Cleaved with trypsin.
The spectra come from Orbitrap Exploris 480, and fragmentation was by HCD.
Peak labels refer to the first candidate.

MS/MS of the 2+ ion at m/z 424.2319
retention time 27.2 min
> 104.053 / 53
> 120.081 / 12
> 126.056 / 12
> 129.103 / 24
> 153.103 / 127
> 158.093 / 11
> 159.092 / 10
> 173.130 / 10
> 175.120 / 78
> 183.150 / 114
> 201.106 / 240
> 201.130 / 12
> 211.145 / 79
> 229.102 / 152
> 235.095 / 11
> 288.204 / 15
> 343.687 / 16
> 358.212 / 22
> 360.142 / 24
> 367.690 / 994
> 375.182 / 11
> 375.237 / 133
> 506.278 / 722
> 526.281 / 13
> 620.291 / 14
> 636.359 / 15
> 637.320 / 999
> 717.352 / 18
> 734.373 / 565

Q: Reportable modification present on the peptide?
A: No, none.

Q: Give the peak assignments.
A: 175.12 is y1 +R, 288.20 is y2 +L, 375.24 is y3 +S, 506.28 is y4 +M, 637.32 is y5 +M, 734.37 is y6 +P, 367.69 is y6 2+, 211.15 is b2 +LP, 158.09 is y1-NH3, 358.21 is y3-NH3, 620.29 is y5-NH3, 717.35 is y6-NH3, 183.15 is a2, 201.11 is internal-PM-CO, 229.10 is internal-PM, 360.14 is internal-PMM, 104.05 is M immonium

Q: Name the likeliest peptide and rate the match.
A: LPMMSLR
Est. probability: 99%

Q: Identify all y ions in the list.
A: y1, y2, y3, y4, y5 and y6.

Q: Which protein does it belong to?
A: Lon protease (lon, A0A4P6HRY7, Solidesulfovibrio carbinolicus), residues 18 to 24.

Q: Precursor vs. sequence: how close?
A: Error in ppm: +4.3 (calculated m/z 424.2301).

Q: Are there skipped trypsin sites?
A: It has none.